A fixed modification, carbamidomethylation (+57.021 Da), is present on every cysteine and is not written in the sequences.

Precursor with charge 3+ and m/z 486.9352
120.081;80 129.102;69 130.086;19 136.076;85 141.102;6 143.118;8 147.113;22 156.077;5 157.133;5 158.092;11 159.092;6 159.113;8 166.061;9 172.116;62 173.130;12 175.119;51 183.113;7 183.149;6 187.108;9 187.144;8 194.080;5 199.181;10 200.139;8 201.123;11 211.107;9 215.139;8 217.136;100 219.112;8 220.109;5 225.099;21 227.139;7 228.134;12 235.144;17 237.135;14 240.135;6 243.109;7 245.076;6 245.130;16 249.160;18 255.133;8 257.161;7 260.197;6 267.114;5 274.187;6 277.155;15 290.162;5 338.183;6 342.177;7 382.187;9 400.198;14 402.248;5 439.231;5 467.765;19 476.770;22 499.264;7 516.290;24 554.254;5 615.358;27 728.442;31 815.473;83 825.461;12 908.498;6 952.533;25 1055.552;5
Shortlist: {"MIYVHSLVNQVR": "confident, 99%"}
PTMs: none; Chemical formula: C65H107N19O17S; Calculated monoisotopic mass: 1457.7813 Da; Precursor mass error: +1.7 ppm; Matched intensity: 59%; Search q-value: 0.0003; Order not fixed by the main ion series: M1-I2, Y3-V4
Ion assignments: {"y1": 175.119, "y2": 274.187, "y3": 402.248, "y4": 516.290, "y5": 615.358, "y6": 728.442, "y7": 815.473, "y8": 952.533, "y8 2+": 476.770, "b2": 245.130, "y1-NH3": 158.092, "y2-NH3": 257.161, "y4-NH3": 499.264, "y8-H2O 2+": 467.765, "a2": 217.136, "int. SL-CO": 173.130, "int. SL-H2O": 183.113, "int. QV-CO": 200.139, "int. SL": 201.123, "int. HS": 225.099, "int. QV": 228.134, "int. VH": 237.135, "int. NQ": 243.109, "int. IY-CO": 249.160, "int. IY": 277.155, "int. HSL": 338.183, "int. VNQ": 342.177, "int. YVH": 400.198, "immonium Y": 136.076}

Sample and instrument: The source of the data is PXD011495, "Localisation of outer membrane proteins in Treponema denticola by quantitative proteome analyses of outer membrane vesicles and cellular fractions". The sample was obtained from Treponema denticola ATCC 35405. Recorded for this sample: strain: ATCC 35405. The protease here was trypsin. Measured on Q Exactive.